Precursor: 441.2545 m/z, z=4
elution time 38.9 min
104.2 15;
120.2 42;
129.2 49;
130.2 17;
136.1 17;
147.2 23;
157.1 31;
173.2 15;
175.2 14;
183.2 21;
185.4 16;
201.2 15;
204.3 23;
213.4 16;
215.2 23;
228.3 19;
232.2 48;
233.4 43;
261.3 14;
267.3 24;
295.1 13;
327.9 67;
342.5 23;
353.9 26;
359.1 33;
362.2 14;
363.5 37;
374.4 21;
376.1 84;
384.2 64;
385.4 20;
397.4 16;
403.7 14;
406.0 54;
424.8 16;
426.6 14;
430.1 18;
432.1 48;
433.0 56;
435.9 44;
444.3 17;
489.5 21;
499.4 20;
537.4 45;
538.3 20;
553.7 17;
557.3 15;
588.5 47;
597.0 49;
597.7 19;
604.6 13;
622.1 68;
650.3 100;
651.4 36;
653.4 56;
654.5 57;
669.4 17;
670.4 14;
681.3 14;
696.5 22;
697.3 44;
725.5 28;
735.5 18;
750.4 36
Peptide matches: {"GKGVLLSADGPHRN[+0.9840]VLK": "weak", "GKGVLLSADGPHR[+0.9840]NVLK": "very weak"}
Same sequence; the site is what is uncertain.
Annotation, taking the likeliest candidate:
654.5 → y12++
433.0 → y7++
359.1 → y3
147.2 → y1
215.2 → a3
597.7 → y11++
228.3 → b5++

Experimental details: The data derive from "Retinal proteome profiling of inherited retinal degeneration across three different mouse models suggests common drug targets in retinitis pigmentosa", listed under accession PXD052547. Material from Mus musculus was analysed. The study profiles the retinal proteome of three inherited retinal degeneration mouse models (rd10, RhoP23H/WT and Rpe65 knockout) against age- and sex-matched wild-type mice to find shared disease pathways and drug targets in retinitis pigmentosa. Cohorts were raised at two institutions and measured in three facilities with data-dependent or data-independent acquisition. The runs here are P23H heterozygous retinas from one data-dependent acquisition cohort. Experimental condition: material: retina; genotype: RhoP23H/WT heterozygous; health: retinitis pigmentosa model (autosomal dominant). Proteins were proteolysed with trypsin. MS/MS on Orbitrap Fusion Lumos, fragmentation by HCD. MS2 resolution: low (0.5 m/z tolerance).